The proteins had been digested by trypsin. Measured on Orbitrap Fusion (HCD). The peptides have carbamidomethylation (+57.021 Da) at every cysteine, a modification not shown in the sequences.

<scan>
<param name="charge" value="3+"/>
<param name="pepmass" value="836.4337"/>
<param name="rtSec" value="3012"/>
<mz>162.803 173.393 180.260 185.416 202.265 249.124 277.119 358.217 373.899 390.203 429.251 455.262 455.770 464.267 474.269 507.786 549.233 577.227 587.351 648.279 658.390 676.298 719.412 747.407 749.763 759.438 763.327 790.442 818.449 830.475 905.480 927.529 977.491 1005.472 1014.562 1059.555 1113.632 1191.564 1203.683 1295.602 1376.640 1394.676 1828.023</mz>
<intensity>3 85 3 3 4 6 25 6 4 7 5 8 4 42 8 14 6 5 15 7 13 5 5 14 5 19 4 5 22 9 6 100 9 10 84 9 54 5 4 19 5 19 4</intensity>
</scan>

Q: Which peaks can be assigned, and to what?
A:
474.269  y4
587.351  y5
658.390  y6
759.438  y7
830.475  y8
927.529  y9
464.267  y9^2
1014.562  y10
507.786  y10^2
1113.632  y11
1059.555  y21^2
277.119  b2
390.203  b3
747.407  b6
818.449  b7
905.480  b8
1295.602  b12
1394.676  b13
455.262  y9-H2O^2
249.124  a2
719.412  a6
358.217  internal LPF
429.251  internal PFLA

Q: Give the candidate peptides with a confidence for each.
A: FELPFLASAM[+15.9949]DGVVSPATAIEIGR
Estimated probability: 99%
Other possibilities: none in contention

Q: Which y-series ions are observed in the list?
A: y4, y5, y6, y7, y8, y9, y10, y11 and y21.